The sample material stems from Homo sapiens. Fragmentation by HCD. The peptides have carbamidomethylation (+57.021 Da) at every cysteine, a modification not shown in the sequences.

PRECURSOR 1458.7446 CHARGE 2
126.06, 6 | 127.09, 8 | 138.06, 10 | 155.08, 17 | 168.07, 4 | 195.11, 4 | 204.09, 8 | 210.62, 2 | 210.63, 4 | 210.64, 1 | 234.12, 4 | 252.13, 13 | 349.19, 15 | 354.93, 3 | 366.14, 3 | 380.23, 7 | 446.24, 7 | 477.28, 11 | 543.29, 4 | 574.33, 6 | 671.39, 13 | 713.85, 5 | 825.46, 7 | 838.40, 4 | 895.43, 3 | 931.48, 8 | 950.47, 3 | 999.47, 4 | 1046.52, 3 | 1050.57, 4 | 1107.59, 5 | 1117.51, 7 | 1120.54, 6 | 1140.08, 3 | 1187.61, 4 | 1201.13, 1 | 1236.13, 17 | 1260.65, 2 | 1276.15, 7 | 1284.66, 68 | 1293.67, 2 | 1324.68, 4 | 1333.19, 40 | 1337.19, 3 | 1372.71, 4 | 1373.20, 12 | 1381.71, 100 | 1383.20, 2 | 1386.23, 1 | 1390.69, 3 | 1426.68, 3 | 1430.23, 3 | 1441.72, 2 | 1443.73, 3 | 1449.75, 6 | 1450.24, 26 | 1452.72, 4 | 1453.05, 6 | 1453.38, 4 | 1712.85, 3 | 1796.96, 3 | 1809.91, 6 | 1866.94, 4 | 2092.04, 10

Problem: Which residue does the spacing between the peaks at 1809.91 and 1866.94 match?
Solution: The interval measures 57.03 and matches glycine (G), residue mass 57.02.

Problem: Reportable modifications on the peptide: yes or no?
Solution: The answer is no.

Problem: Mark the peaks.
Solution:
| m/z | ion |
|---|---|
| 838.40 | y_8 |
| 895.43 | y_9 |
| 1120.54 | y_11 |
| 1390.69 | y_14 |
| 1712.85 | y_17 |
| 1809.91 | y_18 |
| 1866.94 | y_19 |
| 2092.04 | y_21 |
| 1046.52 | y_21²⁺ |
| 1187.61 | y_24²⁺ |
| 1236.13 | y_25²⁺ |
| 1284.66 | y_26²⁺ |
| 1333.19 | y_27²⁺ |
| 1381.71 | y_28²⁺ |
| 1430.23 | y_29²⁺ |
| 155.08 | b_2 |
| 252.13 | b_3 |
| 349.19 | b_4 |
| 446.24 | b_5 |
| 543.29 | b_6 |
| 825.46 | b_9 |
| 1050.57 | b_11 |
| 1107.59 | b_12 |
| 1796.96 | b_19 |
| 1201.13 | b_25²⁺ |
| 1293.67 | b_27²⁺ |
| 1337.19 | b_28²⁺ |
| 1276.15 | y_26-NH3²⁺ |
| 1324.68 | y_27-NH3²⁺ |
| 1372.71 | y_28-H2O²⁺ |
| 1373.20 | y_28-NH3²⁺ |
| 234.12 | b_3-H2O |
| 127.09 | a_2 |
| 1449.75 | prec-H2O²⁺ |
| 1450.24 | prec-NH3²⁺ |
| 195.11 | int(PP) |
| 380.23 | int(PPGK) |
| 477.28 | int(PPPGK) |
| 574.33 | int(PPPPGK) |

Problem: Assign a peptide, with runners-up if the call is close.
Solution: GPPPPPPGKPQGPPPQGGRPQGPPQGQSPQ - firm

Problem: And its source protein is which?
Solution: Salivary acidic proline-rich phosphoprotein 1/2 (PRH1, P02810), residues 137 to 166.

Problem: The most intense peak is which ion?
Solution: m/z 1381.71 corresponds to y_28²⁺, i.e. the last 28 residues (PPPPPGKPQGPPPQGGRPQGPPQGQSPQ), charge 2+.

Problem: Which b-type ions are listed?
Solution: b2, b3, b4, b5, b6, b9, b11, b12, b19, b25, b27 and b28.